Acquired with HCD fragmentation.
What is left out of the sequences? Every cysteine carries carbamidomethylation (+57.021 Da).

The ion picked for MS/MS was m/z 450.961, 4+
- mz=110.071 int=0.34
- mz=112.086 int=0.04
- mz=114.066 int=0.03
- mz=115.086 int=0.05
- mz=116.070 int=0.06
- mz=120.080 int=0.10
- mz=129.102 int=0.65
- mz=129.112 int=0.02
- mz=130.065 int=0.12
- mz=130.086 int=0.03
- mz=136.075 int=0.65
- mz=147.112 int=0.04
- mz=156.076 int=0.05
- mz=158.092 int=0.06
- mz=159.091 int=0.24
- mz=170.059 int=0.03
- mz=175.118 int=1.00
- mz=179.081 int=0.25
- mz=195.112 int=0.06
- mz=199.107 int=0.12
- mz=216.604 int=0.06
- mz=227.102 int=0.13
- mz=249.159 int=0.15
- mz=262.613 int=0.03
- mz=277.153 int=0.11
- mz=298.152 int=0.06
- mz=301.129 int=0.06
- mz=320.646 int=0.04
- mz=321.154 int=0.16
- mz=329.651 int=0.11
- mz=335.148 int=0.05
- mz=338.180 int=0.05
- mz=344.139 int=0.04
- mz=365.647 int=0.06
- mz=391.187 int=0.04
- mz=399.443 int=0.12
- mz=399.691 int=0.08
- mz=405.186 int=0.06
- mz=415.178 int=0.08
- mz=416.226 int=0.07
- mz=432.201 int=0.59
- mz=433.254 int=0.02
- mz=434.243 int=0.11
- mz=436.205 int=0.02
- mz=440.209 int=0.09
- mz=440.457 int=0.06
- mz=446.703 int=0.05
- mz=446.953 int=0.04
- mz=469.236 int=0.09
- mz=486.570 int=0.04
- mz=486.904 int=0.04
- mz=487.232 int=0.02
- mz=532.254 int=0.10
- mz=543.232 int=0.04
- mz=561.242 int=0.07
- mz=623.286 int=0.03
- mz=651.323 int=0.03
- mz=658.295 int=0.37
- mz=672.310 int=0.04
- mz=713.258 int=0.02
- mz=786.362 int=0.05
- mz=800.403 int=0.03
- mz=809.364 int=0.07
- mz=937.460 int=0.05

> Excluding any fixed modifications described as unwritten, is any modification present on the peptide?
Yes, as follows: carbamylation on the N-terminus.

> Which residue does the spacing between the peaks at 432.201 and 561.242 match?
Measured gap 129.041 versus residue mass 129.043: a match to glutamate (E).

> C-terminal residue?
Arginine, R.

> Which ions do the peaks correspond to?
175.118 y1 +R; 335.148 y2 +C; 432.201 y3 +P; 216.604 y3(2+); 561.242 y4 +E; 658.295 y5 +P; 329.651 y5(2+); 486.570 y11(3+); 532.254 y12(3+) +H; 399.443 y12(4+); 365.647 b5(2+); 415.178 b6(2+) +V; 158.092 y1-NH3; 543.232 y4-H2O; 320.646 y5-H2O(2+); 713.258 b5-NH3; 179.081 a1; 446.703 precursor-NH3(4+); 199.107 int(PE-CO); 227.102 int(PE); 110.071 imm. H; 112.086 imm. R-NH3; 129.112 imm. R; 136.075 imm. Y; 159.091 imm. W; 399.691 y12(4+) M+1; 446.953 precursor-NH3(4+) M+1; 486.904 y11(3+) M+1

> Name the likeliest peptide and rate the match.
(carb)-YHDRDVWKPEPCR
P(correct): 0.99